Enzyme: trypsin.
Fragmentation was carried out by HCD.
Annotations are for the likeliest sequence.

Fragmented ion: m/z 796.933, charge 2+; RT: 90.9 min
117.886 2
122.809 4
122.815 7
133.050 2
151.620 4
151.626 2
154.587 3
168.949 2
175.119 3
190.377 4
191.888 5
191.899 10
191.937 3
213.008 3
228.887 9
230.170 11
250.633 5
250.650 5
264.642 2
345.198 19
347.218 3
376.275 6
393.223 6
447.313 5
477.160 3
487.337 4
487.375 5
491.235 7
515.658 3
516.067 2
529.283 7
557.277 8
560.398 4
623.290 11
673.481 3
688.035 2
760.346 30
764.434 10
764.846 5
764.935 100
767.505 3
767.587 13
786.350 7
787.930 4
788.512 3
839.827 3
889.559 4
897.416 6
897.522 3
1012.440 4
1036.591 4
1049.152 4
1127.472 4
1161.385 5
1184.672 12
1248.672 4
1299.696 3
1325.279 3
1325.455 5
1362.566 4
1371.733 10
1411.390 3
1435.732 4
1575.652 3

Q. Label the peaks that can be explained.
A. y1+ +K[TMT6plex] 376.28, y2+ +A 447.31, y3+ +L 560.40, y4+ +I 673.48, y5+ +D 788.51, y6+ +T 889.56, y7+ +M[Oxidation] 1036.59, y9+ +PD 1248.67, b1+ +[TMT6plex]-D 345.20, b3+ +PD 557.28, y9-CH4SO+ 1184.67, a3+ 529.28, prec-CH4SO++ 764.94, prec-H2O++ 787.93, tag ion 230.17

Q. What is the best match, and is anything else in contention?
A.
1. [TMT6plex]-DPDM[Oxidation]TDILAK[TMT6plex] (confidence 99%)